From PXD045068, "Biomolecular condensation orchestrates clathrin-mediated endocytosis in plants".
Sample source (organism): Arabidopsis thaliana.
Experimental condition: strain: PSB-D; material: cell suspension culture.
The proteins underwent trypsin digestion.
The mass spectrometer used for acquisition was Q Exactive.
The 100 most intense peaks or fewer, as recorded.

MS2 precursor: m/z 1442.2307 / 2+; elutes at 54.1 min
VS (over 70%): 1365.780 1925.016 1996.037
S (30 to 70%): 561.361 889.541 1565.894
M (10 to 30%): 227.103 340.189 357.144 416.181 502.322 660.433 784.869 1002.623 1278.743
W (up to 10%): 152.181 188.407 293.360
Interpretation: ESSASSPELATEESISEFLTQVTTLVK (prob. 90%)
PTMs: none; Theoretical neutral mass: 2882.4284 Da; Error: +6.4 ppm; Share of listed intensity explained: 88%; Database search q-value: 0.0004; Observed mass: 2882.447 Da
Peak identities: 561.361 y5 | 660.433 y6 | 889.541 y8 | 1002.623 y9 | 1278.743 y11 | 1365.780 y12 | 1565.894 y14 | 1925.016 y17 | 1996.037 y18 | 357.144 b4-H2O | 227.103 internal PE | 340.189 internal PEL